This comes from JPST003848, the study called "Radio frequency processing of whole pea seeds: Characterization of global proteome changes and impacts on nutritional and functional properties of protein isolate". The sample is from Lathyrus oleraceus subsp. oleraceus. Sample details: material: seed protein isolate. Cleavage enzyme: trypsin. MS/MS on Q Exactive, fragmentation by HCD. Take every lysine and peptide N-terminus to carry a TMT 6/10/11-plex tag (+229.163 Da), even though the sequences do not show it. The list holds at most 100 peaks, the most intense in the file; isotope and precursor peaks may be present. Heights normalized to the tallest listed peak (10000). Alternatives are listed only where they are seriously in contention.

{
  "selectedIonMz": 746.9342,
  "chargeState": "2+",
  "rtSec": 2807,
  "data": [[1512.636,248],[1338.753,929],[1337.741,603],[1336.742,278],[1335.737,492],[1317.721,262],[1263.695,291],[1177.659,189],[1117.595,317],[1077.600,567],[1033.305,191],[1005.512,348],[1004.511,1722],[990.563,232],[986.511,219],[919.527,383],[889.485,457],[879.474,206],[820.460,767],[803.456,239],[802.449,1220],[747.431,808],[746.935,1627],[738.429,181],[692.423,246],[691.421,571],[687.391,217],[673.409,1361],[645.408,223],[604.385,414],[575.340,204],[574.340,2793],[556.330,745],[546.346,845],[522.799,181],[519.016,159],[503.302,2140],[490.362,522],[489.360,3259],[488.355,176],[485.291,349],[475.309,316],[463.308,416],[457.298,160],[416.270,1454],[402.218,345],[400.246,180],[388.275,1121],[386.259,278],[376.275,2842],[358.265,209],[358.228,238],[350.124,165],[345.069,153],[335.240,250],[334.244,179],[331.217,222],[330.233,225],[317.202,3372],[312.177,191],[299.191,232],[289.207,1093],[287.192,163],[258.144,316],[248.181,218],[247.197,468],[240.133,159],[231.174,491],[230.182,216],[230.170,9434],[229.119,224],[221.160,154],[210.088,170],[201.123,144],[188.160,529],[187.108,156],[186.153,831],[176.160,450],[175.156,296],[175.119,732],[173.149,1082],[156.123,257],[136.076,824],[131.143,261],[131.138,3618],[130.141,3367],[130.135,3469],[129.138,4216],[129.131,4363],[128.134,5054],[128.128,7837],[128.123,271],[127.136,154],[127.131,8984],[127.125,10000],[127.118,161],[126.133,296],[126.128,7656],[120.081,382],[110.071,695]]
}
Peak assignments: y1+ +K 376.28, y2+ +L 489.36, y3+ +D 604.39, y4+ +S 691.42, y5+ +E 820.46, y6+ +V 919.53, y7+ +A 990.56, y8+ +S 1077.60, b1+ +S 317.20, b2+ +V 416.27, b3+ +S 503.30, b4+ +A 574.34, b5+ +V 673.41, b6+ +E 802.45, b7+ +S 889.49, b8+ +D 1004.51, b9+ +L 1117.60, y1-H2O+ 358.27, y5-NH3++ 402.22, b3-H2O+ 485.29, b4-H2O+ 556.33, a1+ 289.21, a2+ 388.28, a3+ 475.31, a4+ 546.35, precursor-NH3++ 738.43, precursor++ 746.94, int VS 187.11, int VE-CO 201.12, int VE 229.12, int VSA-H2O 240.13, int VSA 258.14, tag ion 230.17, reporter 126.13, reporter 126.13, reporter 127.13, reporter 127.13, reporter 127.14, reporter 128.12, reporter 128.13, reporter 128.13, reporter 129.13, reporter 129.14, reporter 130.14, reporter 130.14, reporter 131.14, reporter 131.14, tag ion isotope 231.17, y2+ isotope 490.36, b4+ isotope 575.34, y4+ isotope 692.42, precursor++ isotope 747.43, b6+ isotope 803.46, b8+ isotope 1005.51
Best match: SVSAVESDLK [near certain, 99%]
Modifications: only the fixed ones; Chemical formula: C59[13C]8H115N13[15N]2O22; Theoretical neutral mass: 1491.8550 Da; Error: -0.8 ppm; Explained intensity: 87%; Bonds covered: 9 of 9; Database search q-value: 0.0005; Source protein: tRNA-binding domain-containing protein (KIW84_052162, A0A9D4WPD3); Species: Pisum sativum; Measured neutral mass: 1491.854 Da